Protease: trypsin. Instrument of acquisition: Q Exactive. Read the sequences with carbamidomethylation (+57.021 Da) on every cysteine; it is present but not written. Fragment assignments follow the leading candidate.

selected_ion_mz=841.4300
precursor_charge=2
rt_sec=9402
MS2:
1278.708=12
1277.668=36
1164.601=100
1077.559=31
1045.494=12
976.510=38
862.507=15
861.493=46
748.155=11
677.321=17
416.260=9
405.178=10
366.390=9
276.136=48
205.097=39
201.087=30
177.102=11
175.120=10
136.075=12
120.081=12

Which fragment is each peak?
120.081 immonium F; 175.120 y1; 177.102 a2; 201.087 AE internal; 205.097 b2; 276.136 b3; 405.178 b4; 416.260 y3; 861.493 y7; 976.510 y8; 1077.559 y9; 1164.601 y10; 1277.668 y11

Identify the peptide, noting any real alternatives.
GFAELSTDGQFLQLR 0.99

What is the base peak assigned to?
m/z 1164.601 = y10; the last 10 residues (STDGQFLQLR), charge 1+.

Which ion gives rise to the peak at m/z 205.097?
At m/z 205.097 the ion is b2, which denotes the first 2 residues (GF), charge 1+.